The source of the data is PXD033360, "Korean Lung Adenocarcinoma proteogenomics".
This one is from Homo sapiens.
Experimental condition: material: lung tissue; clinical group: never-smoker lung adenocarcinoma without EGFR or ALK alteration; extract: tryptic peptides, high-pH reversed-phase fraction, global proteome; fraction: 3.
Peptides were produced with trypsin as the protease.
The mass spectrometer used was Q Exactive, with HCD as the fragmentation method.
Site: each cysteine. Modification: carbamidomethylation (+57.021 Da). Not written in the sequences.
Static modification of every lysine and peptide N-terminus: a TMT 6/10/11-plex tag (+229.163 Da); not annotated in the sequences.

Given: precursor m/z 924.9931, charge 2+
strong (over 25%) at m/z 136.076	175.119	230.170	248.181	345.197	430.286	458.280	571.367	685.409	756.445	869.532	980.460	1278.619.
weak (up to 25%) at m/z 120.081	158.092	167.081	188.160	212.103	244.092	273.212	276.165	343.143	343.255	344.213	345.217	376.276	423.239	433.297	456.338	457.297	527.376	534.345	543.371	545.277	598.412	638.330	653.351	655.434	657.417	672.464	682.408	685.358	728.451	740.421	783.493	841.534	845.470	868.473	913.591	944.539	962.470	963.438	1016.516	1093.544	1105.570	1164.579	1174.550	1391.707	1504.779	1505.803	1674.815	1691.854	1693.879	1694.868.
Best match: DLLNALPNMFTNTR
Est. probability: 0.99
Elemental formula: C78[13C]4H134N21[15N]O24S | Share of listed intensity explained: 59% | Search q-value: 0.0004 | Taxon: Homo sapiens | Neutral mass: 1847.972 Da | Order taken from the database: P7-M9, F10-N12
Identified fragments: immonium F at 120.081, y1-NH3 at 158.092, y1 at 175.119, int PN at 212.103, cleaved tag at 230.170, y2 at 276.165, int PNM at 343.143, b1 at 345.197, a2 at 430.286, b2 at 458.280, a3 at 543.371, b3 at 571.367, y5 at 638.330, b4 at 685.409, a5 at 728.451, b5 at 756.445, a6 at 841.534, b6 at 869.532, y8-NH3 at 963.438, y8 at 980.460, y9 at 1093.544, y10 at 1164.579, y11 at 1278.619, y12 at 1391.707, y13 at 1504.779